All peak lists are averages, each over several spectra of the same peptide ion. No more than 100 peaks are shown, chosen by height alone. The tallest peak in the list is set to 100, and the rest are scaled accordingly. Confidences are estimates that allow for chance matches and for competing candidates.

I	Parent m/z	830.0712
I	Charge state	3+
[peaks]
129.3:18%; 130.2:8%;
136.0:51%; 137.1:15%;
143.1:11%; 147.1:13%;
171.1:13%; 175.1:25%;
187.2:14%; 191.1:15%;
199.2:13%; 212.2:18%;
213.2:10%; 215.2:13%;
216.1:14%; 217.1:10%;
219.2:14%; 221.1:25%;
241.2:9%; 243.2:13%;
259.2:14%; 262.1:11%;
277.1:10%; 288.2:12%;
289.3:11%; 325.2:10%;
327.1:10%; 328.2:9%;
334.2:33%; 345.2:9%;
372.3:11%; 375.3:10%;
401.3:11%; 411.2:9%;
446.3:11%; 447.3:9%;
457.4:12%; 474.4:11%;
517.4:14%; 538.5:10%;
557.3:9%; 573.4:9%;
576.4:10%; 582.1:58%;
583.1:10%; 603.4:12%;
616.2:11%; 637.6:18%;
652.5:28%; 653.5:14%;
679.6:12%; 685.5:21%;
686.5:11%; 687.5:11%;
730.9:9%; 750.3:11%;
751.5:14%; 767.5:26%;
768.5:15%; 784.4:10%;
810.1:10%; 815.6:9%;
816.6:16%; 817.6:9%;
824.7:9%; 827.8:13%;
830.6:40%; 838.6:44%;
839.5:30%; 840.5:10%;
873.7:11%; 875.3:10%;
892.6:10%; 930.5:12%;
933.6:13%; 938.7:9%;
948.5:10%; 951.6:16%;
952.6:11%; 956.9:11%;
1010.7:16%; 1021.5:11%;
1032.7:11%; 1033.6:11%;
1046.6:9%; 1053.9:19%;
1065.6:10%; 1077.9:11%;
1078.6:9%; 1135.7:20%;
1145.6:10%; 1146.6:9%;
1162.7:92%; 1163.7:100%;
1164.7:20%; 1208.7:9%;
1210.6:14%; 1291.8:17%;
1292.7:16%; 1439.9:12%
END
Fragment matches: {"175.1": "y1 +R", "288.2": "y2 +I", "401.3": "y3 +L", "538.5": "y4 +H", "839.5": "y7 +ADN[Deamidated]", "1163.7": "y10 +PNI", "582.1": "y10²⁺", "784.4": "y13²⁺ +QFE", "892.6": "y15²⁺ +ES", "956.9": "y16²⁺ +E", "1162.7": "y20²⁺", "221.1": "b2 +YG", "334.2": "b3 +I", "1021.5": "y17²⁺ or a9", "136.0": "imm. Y", "840.5": "y7 M+1", "1164.7": "y10 M+1"}
Suggested sequence: YGILEEESQFEPNIADN[Deamidated]HLIR, about even; else YGILEEESQFEPN[Deamidated]IADNHLIR, about even; else YGILEEESQ[Deamidated]FEPNIADNHLIR, less likely
The peaks do not settle the modification site.

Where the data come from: Source organism: Zea mays. Frag. method: HCD. MS2 resolution: low (0.5 m/z tolerance).